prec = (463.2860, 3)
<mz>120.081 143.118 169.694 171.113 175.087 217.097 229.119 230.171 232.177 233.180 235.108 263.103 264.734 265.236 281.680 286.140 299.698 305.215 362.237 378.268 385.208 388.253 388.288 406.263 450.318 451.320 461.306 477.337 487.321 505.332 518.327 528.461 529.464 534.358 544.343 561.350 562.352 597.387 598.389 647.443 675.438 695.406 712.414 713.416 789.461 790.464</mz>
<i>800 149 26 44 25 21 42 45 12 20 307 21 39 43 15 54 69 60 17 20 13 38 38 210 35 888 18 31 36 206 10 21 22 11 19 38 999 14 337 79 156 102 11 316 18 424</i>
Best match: (tmtpro)-TVGIDFK(tmtpro)
Match confidence: confident, 99%
Lower-ranked matches: none in contention
Elemental formula: C52[13C]14H108N10[15N]4O17 | Monoisotopic mass: 1386.8368 Da | Intensity explained: 91% | Cleavages seen: 6 of 6 | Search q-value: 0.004 | Observed mass: 1386.836 Da | Cleavage: one end was not made by the enzyme | Residues whose order the peaks leave open: none
Peak assignments:
451.320 y1
598.389 y2
299.698 y2^2+
713.416 y3
406.263 b1
505.332 b2
562.352 b3
675.438 b4
790.464 b5
695.406 y3-H2O
487.321 b2-H2O
544.343 b3-H2O
378.268 a1
477.337 a2
534.358 a3
647.443 a4
143.118 int(GI-CO)
171.113 int(GI)
229.119 int(ID)
235.108 int(DF-CO)
263.103 int(DF)
286.140 int(GID)
385.208 int(VGID)
120.081 immonium F
305.215 intact tag

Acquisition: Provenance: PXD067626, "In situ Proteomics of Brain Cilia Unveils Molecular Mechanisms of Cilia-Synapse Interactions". Source organism: Mus musculus. Recorded for this sample: extract: streptavidin-enriched biotinylated proteins; fraction: fraction 7. Enzyme used for proteolysis: trypsin. Fragmentation: HCD.